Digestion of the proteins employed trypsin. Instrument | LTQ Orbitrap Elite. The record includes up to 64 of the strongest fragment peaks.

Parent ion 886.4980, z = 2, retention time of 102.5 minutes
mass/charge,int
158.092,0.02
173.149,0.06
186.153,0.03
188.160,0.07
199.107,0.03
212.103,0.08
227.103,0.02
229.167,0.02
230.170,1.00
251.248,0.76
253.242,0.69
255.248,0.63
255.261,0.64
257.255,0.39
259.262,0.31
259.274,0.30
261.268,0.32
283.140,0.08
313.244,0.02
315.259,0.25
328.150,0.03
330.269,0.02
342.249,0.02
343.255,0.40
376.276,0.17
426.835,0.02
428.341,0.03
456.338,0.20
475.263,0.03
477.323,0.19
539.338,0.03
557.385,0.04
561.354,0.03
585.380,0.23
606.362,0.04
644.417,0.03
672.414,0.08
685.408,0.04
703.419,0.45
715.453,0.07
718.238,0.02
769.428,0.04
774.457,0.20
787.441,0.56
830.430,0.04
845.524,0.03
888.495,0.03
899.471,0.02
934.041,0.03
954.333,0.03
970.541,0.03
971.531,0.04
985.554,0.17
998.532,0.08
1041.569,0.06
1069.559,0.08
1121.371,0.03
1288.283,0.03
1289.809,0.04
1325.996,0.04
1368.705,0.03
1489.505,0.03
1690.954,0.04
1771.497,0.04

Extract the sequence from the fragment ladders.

The precursor at m/z 886.4980, charge 2+, has a neutral mass of 1770.981 Da.

y series from the C-terminal end, starting value H2O + H+ (19.018):
y1 376.276: +357.258 = K(+229.16)
y2 477.323: +101.047 = T
y3 606.362: +129.039 = E
y4 703.419: +97.057 = P
y5 774.457: +71.038 = A
y6 888.495: +114.038 = N
y7 985.554: +97.059 = P
What is left from the last y ion to MH+: 786.43 = a stretch of undetermined residues

b series, N-terminal residue first, counted from a proton (1.007):
b1 343.255: +342.248 = L/I with the terminal +229.16
b2 456.338: +113.083 = L/I
b3 585.380: +129.042 = E
b4 672.414: +87.034 = S
b5 787.441: +115.027 = D
b7 998.532: +211.091 = perhaps N + P (order unknown)

Peptide match [TMT6plex]-LLESDPNAPETK[TMT6plex]; calc. mass 1770.977 Da. Telling L from I takes more than these masses.

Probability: 99%
Peak assignments: 230.170: intact tag; 787.441: b5; 703.419: y4; 343.255: b1; 315.259: a1; 585.380: b3; 456.338: b2; 774.457: y5; 477.323: y2; 985.554: y7; 376.276: y1; 672.414: b4; 998.532: b7; 283.140: internal PNA; 557.385: a3; 606.362: y3; 685.408: y4-H2O; 769.428: b5-H2O; 428.341: a2; 970.541: a7; 328.150: internal PET; 644.417: a4; 888.495: y6